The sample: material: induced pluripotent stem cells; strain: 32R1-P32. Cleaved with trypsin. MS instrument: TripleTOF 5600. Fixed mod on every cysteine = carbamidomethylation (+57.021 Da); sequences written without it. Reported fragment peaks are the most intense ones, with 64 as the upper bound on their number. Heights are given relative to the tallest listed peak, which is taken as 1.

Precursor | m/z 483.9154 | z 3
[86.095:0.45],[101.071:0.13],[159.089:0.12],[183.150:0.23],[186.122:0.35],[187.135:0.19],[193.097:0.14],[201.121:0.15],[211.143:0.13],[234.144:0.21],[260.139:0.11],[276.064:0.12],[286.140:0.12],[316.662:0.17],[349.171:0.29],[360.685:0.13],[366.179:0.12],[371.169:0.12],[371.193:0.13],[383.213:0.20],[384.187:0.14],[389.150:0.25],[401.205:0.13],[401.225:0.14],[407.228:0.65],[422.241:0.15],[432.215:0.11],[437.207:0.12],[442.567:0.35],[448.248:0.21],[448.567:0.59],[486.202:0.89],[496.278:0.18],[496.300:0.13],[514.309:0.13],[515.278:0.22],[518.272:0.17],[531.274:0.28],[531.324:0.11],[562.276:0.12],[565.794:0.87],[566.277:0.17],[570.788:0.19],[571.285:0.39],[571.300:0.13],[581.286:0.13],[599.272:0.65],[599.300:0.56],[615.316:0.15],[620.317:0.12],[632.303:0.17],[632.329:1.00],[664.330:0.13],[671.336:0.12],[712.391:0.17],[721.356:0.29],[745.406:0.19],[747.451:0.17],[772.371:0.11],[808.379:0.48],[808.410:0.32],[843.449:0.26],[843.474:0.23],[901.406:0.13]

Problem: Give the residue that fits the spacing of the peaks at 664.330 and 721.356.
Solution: Gap of 57.026 observed, consistent with residue mass 57.021 for glycine (G).

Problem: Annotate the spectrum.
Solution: {"y3 +PYK": 407.228, "y5 +EQ": 664.330, "y6 +G": 721.356, "y7 +S": 808.379, "y11++": 632.329, "b3 +WLT": 401.225, "b4 +I": 514.309, "b3-H2O": 383.213, "b4-H2O": 496.300, "L/I immonium": 86.095, "Q immonium": 101.071, "W immonium": 159.089}

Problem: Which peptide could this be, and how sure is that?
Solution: WLTIQSGEQPYK
Confidence in the match: almost certain, 99%